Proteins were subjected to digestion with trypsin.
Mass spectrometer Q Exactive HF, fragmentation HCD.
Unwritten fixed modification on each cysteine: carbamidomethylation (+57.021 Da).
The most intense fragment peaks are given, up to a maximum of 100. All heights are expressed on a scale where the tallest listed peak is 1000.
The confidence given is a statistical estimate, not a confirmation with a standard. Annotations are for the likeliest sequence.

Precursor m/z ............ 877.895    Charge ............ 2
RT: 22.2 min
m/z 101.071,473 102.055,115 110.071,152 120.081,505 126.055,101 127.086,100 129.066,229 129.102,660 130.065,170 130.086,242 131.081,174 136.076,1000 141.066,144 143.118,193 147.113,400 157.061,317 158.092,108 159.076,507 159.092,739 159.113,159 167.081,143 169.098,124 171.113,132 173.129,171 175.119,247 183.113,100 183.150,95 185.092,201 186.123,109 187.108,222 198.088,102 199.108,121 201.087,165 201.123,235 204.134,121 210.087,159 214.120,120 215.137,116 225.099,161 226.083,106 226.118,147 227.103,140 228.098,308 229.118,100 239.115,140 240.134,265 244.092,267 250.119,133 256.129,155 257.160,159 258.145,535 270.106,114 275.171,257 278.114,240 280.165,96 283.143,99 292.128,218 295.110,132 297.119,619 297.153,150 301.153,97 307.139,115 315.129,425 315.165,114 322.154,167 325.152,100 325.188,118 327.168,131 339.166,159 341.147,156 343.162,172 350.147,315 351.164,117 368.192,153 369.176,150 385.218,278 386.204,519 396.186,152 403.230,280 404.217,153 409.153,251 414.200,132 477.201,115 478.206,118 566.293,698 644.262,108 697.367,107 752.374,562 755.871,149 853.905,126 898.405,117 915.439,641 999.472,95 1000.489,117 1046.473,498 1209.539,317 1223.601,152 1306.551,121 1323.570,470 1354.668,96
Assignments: [(101.07, "Q immonium"), (129.10, "y1-H2O"), (130.09, "y1-NH3"), (131.08, "a2"), (136.08, "Y immonium"), (141.07, "b2-H2O"), (147.11, "y1"), (159.08, "b2"), (159.09, "W immonium"), (159.11, "SV-CO internal"), (169.10, "SV-H2O internal"), (186.12, "VN-CO internal"), (187.11, "SV internal"), (214.12, "VN internal"), (228.10, "b3-H2O"), (250.12, "NY-CO internal"), (257.16, "y2-H2O"), (258.15, "y2-NH3"), (275.17, "y2"), (278.11, "NY internal"), (292.13, "YQ internal"), (295.11, "YM internal"), (301.15, "SVN internal"), (315.13, "b4-H2O"), (322.15, "YW-CO internal"), (350.15, "YW internal"), (385.22, "y3-H2O"), (386.20, "y3-NH3"), (403.23, "y3"), (409.15, "NYM internal"), (414.20, "b5-H2O"), (478.21, "WYQ internal"), (566.29, "y4"), (752.37, "y5"), (898.41, "y6-NH3"), (915.44, "y6"), (1046.47, "y7"), (1209.54, "y8"), (1306.55, "y9-NH3")]
Shortlist:
1. ASSSVNYMYWYQQK (firm)
Molecular formula: C80H111N19O24S; Calculated monoisotopic mass: 1753.7770 Da; Intensity explained: 56%; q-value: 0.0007; Order not fixed by the main ion series: A1-S2, S3-N6